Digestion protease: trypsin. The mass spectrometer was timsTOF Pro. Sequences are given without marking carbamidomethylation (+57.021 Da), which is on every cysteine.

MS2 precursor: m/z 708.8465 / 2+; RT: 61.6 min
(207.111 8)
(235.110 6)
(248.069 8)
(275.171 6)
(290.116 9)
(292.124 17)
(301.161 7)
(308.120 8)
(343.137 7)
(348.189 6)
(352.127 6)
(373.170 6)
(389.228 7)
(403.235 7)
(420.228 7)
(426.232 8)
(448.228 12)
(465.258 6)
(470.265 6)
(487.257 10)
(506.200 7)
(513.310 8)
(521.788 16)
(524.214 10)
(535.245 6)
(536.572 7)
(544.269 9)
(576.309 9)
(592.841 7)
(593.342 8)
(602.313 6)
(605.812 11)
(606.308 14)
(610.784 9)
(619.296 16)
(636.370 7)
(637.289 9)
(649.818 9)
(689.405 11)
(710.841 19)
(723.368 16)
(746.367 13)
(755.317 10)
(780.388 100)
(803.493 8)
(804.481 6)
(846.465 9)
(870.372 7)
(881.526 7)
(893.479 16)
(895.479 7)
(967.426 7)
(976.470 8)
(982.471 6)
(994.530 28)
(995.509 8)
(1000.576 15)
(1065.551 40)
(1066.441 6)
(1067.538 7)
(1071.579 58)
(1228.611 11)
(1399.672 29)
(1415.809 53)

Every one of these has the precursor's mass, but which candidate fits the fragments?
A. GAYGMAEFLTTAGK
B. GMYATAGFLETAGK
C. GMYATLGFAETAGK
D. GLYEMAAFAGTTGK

C
How many b and y ions match? 2 for A, 7 for B, 11 for C and 0 for D.

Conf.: 99%
Annotation: 275.171 [y3] | 352.127 [b3] | 373.170 [internal AETA] | 487.257 [y5-H2O] | 506.200 [b5-H2O] | 524.214 [b5] | 576.309 [y6] | 605.812 [y12-H2O++] | 606.308 [y12-NH3++] | 619.296 [b6-H2O] | 637.289 [b6] | 723.368 [y7] | 780.388 [y8] | 893.479 [y9] | 994.530 [y10] | 1065.551 [y11] | 1228.611 [y12]